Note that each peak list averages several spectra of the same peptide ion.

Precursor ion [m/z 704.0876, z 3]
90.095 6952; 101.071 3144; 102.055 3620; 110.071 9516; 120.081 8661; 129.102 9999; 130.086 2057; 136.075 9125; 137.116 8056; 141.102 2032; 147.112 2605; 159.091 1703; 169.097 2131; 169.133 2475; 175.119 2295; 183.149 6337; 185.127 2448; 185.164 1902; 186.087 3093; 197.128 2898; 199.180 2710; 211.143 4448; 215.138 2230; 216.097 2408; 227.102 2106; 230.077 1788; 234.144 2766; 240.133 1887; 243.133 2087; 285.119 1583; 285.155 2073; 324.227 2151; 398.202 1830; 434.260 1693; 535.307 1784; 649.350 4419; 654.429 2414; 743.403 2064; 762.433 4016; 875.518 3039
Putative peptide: KKVGQILEEPLLINTSLSK (prob. 0.99)
Modified residues: none | Chemical formula: C95H168N24O29 | Share of listed intensity explained: 33% | Protein: Dipeptide transport ATP-binding protein DppF (dppF, P37313) | Residues: 116-134 | Residues the ladder does not order: V3-I6, L7-L11, S16-L17
Peak labels:
129.10  b2++
649.35  y6+
762.43  y7+
102.06  imm E
101.07  imm Q
875.52  y8+
234.14  y2+
147.11  y1+
654.43  b6+
324.23  internal PLL
285.16  internal VGQ
130.09  y1-NH3+
535.31  y5+
434.26  y4+

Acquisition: Material from Escherichia coli was analysed. The technique used to fragment the peptides was HCD.